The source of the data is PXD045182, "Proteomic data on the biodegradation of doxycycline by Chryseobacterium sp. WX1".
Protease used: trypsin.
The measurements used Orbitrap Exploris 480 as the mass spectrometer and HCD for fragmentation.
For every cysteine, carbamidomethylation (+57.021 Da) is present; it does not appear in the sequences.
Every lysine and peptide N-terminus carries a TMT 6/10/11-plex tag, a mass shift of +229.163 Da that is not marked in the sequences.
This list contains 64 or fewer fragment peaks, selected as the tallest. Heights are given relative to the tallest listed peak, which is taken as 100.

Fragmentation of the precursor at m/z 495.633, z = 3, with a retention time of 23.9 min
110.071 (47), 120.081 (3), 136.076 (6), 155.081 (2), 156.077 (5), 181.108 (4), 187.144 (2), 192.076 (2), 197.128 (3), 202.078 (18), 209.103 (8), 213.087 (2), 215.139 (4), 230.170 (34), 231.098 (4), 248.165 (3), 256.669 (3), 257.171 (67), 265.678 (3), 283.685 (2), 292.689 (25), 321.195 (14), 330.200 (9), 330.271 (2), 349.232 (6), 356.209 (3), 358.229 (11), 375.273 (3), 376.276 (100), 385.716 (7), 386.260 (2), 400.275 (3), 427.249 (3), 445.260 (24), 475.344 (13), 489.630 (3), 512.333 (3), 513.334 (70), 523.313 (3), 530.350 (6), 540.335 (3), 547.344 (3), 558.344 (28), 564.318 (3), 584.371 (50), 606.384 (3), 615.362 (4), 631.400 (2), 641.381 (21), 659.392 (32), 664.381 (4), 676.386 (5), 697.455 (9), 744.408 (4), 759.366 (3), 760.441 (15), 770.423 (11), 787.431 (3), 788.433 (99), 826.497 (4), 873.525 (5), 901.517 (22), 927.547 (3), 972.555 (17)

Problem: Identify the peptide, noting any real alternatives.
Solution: QSLTEIAHK
Confidence in the match: very high

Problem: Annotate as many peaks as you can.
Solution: 376.276 -> y1; 788.433 -> b5; 513.334 -> y2; 257.171 -> y2 2+; 584.371 -> y3; 110.071 -> imm(H); 230.170 -> intact tag; 659.392 -> b4; 558.344 -> b3; 292.689 -> y3 2+; 445.260 -> b2; 901.517 -> b6; 641.381 -> b4-H2O; 972.555 -> b7; 760.441 -> a5; 770.423 -> b5-H2O; 358.229 -> b1; 697.455 -> y4; 209.103 -> int. AH; 349.232 -> y4 2+; 530.350 -> a3; 873.525 -> a6; 826.497 -> y5; 231.098 -> int. TE; 215.139 -> int. LT; 181.108 -> int. AH-CO; 927.547 -> y6; 427.249 -> b2-H2O; 540.335 -> b3-H2O; 489.630 -> precursor-H2O 3+; 197.128 -> int. LT-H2O; 213.087 -> int. TE-H2O; 631.400 -> a4; 187.144 -> int. LT-CO

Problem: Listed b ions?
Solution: b1, b2, b3, b4, b5, b6 and b7.

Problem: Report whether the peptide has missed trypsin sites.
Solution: There are none.

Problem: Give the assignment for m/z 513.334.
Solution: Ion: y2. m/z: 513.334. Corresponds to the last 2 residues (HK), charge 1+.

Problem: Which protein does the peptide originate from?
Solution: AraC family transcriptional regulator (EG352_19600, A0AAD1DXC9, Chryseobacterium indologenes), residues 139 to 147; number of other genes with the same peptide: 2.